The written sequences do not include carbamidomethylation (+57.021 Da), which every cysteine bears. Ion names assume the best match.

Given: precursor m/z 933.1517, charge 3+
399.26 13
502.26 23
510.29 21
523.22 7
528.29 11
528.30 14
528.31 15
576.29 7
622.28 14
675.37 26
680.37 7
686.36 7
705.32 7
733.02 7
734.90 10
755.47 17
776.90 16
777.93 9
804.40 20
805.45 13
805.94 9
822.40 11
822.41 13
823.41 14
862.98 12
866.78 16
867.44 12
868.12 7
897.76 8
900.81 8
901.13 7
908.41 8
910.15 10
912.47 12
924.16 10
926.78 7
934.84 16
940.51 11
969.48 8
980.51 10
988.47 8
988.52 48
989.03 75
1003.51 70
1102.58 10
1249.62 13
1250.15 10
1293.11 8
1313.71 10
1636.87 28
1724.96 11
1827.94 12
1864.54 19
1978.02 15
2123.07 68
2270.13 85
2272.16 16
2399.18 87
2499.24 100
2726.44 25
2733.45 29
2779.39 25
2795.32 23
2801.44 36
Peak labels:
m/z 2399.18: y20
m/z 2270.13: y19
m/z 2123.07: y18
m/z 988.52: y17(2+)
m/z 675.37: b6
m/z 510.29: b5-H2O
m/z 804.40: b7-H2O
m/z 2272.16: b20
m/z 776.90: y13(2+)
m/z 528.30: b5
m/z 822.41: b7
m/z 399.26: b4
m/z 1249.62: y21(2+)
m/z 523.22: VEFM[Oxidation] internal
Proposed peptide: VTVVEFM[Oxidation]PNIVPVEDEEISKHLEK 90%
Formula: C125H201N29O41S | Precursor mass error: +2.8 ppm | Intensity explained: 34% | Backbone bonds with an ion: 7 of 23 | Source protein: Dihydrolipoyl dehydrogenase (lpdA, A0A3M7TG06) | Protein positions: 197-220 | Organism: Chryseobacterium nematophagum | Order taken from the database: V1-V3, P8-V11, P12-K20, H21-K24

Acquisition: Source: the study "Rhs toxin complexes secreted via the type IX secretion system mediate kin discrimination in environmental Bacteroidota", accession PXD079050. The specimen is from Chryseobacterium nematophagum. Sample conditions: material: culture supernatant (secreted proteins); genotype: wild type; time: overnight culture; extract: TCA precipitation. Digestion of the proteins employed trypsin. Mass spectrometer used: timsTOF HT.